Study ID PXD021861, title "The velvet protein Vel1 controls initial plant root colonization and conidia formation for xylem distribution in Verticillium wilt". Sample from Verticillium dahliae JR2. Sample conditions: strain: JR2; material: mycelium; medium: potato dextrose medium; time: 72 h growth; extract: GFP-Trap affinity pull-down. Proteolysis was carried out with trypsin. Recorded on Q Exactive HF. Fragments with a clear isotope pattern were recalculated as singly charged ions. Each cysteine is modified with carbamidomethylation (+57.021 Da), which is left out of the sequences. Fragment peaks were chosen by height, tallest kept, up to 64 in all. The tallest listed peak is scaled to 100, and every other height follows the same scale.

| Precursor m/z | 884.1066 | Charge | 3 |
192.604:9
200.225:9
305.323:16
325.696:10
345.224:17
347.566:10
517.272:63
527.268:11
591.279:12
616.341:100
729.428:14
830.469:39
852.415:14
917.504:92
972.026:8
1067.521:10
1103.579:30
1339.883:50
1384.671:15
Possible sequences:
* GPEESGISILNTADYWSTIVGDVAR [strong, 90%]
Elemental formula: C116H180N30O41; Share of listed intensity explained: 73%; Cleavages seen: 8 of 24; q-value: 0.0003; Protein match: Lysophospholipase (BJF96_g865, A0AA45AR80); Location: 218-242; Protein's organism: Verticillium dahliae; Residues whose order the peaks leave open: G1-D14, G21-D22, V23-R25
Ions assigned: 345.22 [y3], 517.27 [y5], 616.34 [y6], 729.43 [y7], 830.47 [y8], 852.42 [b9-H2O], 917.50 [y9], 1103.58 [y10], 1384.67 [b14]